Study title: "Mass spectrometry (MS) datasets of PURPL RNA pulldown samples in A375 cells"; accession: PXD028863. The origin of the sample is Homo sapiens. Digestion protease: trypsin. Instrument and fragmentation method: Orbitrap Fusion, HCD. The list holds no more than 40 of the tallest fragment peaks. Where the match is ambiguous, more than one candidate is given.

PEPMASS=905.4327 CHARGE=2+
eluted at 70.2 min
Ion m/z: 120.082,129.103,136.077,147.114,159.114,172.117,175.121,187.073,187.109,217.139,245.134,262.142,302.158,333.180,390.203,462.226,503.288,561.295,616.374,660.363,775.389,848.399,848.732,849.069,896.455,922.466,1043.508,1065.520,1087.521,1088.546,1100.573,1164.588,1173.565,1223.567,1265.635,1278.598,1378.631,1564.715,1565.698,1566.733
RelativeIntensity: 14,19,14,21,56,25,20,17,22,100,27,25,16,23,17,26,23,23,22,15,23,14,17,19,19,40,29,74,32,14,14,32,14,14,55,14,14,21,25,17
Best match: SVGDGETVE(+14.02)FDVVEGEK, 0.90
Chemical formula: C77H120N18O32
Precursor mass error: +10.6 ppm
Explained intensity: 48%
Precursor neutral mass: 1808.851 Da
Annotation:
- imm F, 120.082
- y(1)-H2O, 129.103
- y(1), 147.114
- a(2), 159.114
- int GE, 187.073
- b(2), 187.109
- y(3), 333.180
- int VE(+14.02)F, 390.203
- y(4), 462.226
- y(5), 561.295
- y(6), 660.363
- y(7), 775.389
- y(8), 922.466
- y(9), 1065.520
- y(10), 1164.588
- y(11), 1265.635
- y(14), 1566.733